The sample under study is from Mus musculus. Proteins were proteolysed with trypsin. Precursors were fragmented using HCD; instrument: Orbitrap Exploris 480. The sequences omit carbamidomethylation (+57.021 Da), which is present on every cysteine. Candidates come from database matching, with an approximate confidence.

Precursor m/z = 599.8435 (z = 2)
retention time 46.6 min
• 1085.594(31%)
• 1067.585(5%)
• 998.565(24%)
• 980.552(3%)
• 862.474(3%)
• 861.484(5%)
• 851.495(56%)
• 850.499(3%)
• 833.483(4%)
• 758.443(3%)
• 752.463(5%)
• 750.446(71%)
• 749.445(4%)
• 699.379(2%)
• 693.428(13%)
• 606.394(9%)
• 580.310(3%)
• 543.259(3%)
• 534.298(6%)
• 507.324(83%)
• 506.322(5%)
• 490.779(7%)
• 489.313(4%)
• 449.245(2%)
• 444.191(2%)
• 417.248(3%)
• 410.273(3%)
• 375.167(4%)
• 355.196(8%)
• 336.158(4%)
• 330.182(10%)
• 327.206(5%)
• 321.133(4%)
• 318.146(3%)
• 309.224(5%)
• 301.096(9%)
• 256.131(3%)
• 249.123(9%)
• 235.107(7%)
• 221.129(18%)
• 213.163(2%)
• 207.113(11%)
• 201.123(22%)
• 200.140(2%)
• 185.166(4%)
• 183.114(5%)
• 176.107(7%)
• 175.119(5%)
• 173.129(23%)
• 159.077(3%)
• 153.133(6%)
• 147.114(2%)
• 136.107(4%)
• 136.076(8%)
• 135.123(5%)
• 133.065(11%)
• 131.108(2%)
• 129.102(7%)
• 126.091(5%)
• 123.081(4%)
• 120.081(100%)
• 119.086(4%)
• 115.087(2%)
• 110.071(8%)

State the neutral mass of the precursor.
The m/z less the proton mass (1.00728), all multiplied by 2, is 1197.672 Da.

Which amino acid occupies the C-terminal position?
It is lysine (K).

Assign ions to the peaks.
120.081 = imm. F | 135.123 = y1-H2O | 136.107 = y1-NH3 | 153.133 = y1 | 159.077 = internal TG | 173.129 = a2 | 183.114 = b2-H2O | 201.123 = b2 | 207.113 = internal SF-CO | 221.129 = internal FT-CO | 235.107 = internal SF | 249.123 = internal FT | 256.131 = internal PTG | 309.224 = y3 | 318.146 = internal SFT-H2O | 330.182 = b3-H2O | 336.158 = internal SFT | 355.196 = internal VPTG | 410.273 = y4 | 417.248 = y9-H2O++ | 449.245 = b4 | 489.313 = y5-H2O | 490.779 = y10-H2O++ | 507.324 = y5 | 534.298 = y11-H2O++ | 606.394 = y6 | 693.428 = y7 | 750.446 = y8 | 833.483 = y9-H2O | 851.495 = y9 | 980.552 = y10-H2O | 998.565 = y10 | 1067.585 = y11-H2O | 1085.594 = y11

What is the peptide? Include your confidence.
ISFTGSVPTGVK(+6.02) (confidence 99%)

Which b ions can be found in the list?
b2 and b4.